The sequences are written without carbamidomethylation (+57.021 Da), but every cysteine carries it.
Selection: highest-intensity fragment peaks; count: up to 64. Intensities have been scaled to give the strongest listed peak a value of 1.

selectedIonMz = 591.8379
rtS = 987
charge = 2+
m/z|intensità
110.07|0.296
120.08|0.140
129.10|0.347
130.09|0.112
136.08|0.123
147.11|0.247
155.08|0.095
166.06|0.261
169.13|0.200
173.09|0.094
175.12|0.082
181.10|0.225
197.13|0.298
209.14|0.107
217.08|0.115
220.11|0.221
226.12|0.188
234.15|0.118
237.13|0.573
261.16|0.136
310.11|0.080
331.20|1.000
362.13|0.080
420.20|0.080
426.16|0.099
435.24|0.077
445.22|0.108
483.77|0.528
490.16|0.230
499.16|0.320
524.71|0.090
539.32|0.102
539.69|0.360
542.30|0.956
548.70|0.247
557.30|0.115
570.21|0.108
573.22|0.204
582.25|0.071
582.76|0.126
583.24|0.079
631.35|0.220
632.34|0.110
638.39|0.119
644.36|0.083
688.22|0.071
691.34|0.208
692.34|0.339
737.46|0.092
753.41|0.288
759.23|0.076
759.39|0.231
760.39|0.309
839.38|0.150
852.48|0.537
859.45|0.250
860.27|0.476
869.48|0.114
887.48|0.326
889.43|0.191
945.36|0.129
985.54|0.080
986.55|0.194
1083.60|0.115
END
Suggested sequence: VPVKDVVDPSK - near certain, 99%
PTMs: none | Chemical formula: C53H91N13O17 | Intensity explained: 39% | From protein: Filamin-B (FLNB, O75369) | Protein's organism: Homo sapiens | Residues the ladder does not order: none
Ion assignments:
129.10,y1-H2O
130.09,y1-NH3
147.11,y1
169.13,a2
197.13,b2
234.15,y2
261.16,b5-H2O++
331.20,y3
435.24,y8-H2O++
539.32,b5
542.30,y10++
638.39,b6
644.36,y6
737.46,b7
759.39,y7
852.48,b8
869.48,y8-H2O
887.48,y8
986.55,y9
1083.60,y10

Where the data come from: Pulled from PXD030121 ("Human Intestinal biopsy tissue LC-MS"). Organism of origin: Homo sapiens. Sample details: material: colon biopsy tissue; clinical group: severe ulcerative colitis; treatment: none (no infliximab history). Digested with trypsin. Which instrument and fragmentation? Orbitrap Exploris 480 and HCD.